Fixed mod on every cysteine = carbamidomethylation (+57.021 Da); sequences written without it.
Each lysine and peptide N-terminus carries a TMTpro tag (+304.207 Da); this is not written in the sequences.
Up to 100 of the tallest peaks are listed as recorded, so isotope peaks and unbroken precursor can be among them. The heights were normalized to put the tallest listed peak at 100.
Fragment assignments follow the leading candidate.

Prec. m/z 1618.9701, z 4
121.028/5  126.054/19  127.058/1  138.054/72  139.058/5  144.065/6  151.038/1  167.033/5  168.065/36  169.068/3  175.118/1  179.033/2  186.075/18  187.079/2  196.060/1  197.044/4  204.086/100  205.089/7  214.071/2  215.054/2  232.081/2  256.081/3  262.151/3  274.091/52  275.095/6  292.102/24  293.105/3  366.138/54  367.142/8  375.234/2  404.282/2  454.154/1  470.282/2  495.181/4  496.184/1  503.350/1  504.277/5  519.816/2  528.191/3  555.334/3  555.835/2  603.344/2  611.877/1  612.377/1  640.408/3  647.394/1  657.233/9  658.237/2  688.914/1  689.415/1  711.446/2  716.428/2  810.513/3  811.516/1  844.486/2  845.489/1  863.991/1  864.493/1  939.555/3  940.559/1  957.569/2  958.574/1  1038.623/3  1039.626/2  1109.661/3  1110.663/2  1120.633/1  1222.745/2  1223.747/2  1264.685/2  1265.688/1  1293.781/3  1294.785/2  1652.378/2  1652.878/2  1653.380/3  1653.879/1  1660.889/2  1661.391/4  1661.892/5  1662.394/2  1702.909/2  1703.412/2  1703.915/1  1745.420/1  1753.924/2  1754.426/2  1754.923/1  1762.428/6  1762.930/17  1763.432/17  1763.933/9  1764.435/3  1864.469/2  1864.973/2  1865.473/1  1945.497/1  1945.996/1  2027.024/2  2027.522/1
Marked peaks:
y1 +R 175.118
y2 +S 262.151
y3 +I 375.234
y4 +E 504.277
y5 +V 603.344
y6 +L 716.428
y7 +Q 844.486
y8 +L 957.569
y11 +GSY 1264.685
b1 +V 404.282
b2 +V 503.350
b3 +H 640.408
b4 +A 711.446
b5 +V 810.513
b6 +E 939.555
b6^2 470.282
b7 +V 1038.623
b7^2 519.816
b8 +A 1109.661
b8^2 555.334
b9 +L 1222.745
b9^2 611.877
b10 +A 1293.781
b10^2 647.394
b14^2 863.991
b11-H2O^2 688.914
oxonium HexNAc fragment 138.054
oxonium HexNAc fragment 144.065
oxonium HexNAc-2H2O 168.065
oxonium HexNAc-H2O 186.075
oxonium HexNAc 204.086
oxonium NeuAc-H2O 274.091
oxonium NeuAc 292.102
oxonium HexHexNAc 366.138
oxonium Hex2HexNAc 528.191
oxonium HexHexNAcNeuAc 657.233
Y0^2 1660.889
Y1^2 1762.428
oxonium HexNAc fragment M+1 139.058
oxonium HexNAc-2H2O M+1 169.068
oxonium HexNAc-H2O M+1 187.079
oxonium HexNAc M+1 205.089
oxonium NeuAc-H2O M+1 275.095
oxonium NeuAc M+1 293.105
oxonium HexHexNAc M+1 367.142
b8^2 M+1 555.835
b9^2 M+1 612.377
oxonium HexHexNAcNeuAc M+1 658.237
b11-H2O^2 M+1 689.415
b5 M+1 811.516
y7 M+1 845.489
b14^2 M+1 864.493
b6 M+1 940.559
y8 M+1 958.574
b7 M+1 1039.626
b8 M+1 1110.663
b9 M+1 1223.747
y11 M+1 1265.688
b10 M+1 1294.785
Y0^2 M+1 1661.391
Y0^2 M+2 1661.892
Y0^2 M+3 1662.394
Y1^2 M+1 1762.930
Y1^2 M+2 1763.432
Y1^2 M+3 1763.933
Candidate sequences:
  VVHAVEVALATFNAESN[Glycan:HexNAc5Hex6NeuAc4]GSYLQLVEISR (prob. 0.90)
Modifications: an N-glycan of composition HexNAc5Hex6NeuAc4 on N17
Theoretical neutral mass: 6471.8692 Da
Mass error: -2.8 ppm
Backbone bonds with an ion: 20 of 27
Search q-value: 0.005
Source protein: Alpha-2-HS-glycoprotein (AHSG, P12763)
Protein positions: 160-187
Measured neutral mass: 6471.851 Da
Order taken from the database: T11-A14, E15-N17, G18-Y20

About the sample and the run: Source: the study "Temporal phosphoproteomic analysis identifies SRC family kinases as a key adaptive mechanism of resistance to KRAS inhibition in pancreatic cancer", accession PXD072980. The biological source of the sample is Homo sapiens. Recorded for this sample: strain: SW1990; material: pancreatic cancer cells. Digestion protease: trypsin. Instrument = Orbitrap Exploris 480; fragmentation = HCD.